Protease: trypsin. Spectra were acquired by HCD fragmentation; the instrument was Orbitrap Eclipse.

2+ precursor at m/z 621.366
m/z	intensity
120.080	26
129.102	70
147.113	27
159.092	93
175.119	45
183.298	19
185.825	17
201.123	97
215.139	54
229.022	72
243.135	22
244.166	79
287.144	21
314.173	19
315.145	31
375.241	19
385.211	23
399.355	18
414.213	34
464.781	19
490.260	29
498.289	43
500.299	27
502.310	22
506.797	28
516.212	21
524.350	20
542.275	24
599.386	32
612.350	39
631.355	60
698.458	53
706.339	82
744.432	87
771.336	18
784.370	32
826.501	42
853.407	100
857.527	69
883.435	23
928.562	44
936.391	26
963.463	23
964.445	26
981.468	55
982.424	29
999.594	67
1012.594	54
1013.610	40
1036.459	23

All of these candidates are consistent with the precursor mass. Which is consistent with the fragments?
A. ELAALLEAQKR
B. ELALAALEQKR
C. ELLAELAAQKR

A. Matched b and y ions stand at 13 for A, 9 for B and 5 for C.

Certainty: 99%
Fragment matches: 175.12 [y1], 502.31 [y4], 631.36 [y5], 744.43 [y6], 857.53 [y7], 928.56 [y8], 464.78 [y8^2], 999.59 [y9], 500.30 [y9^2], 243.14 [b2], 314.17 [b3], 385.21 [b4], 498.29 [b5], 215.14 [a2], 612.35 [prec-H2O^2]
Looks chimeric with: YHLQQNVQFSEDTVR (3+, m/z 621.97): 414.21 [b3], 490.26 [y4], 542.28 [b4], 706.34 [y6], 784.37 [b6], 853.41 [y7], 981.47 [y8]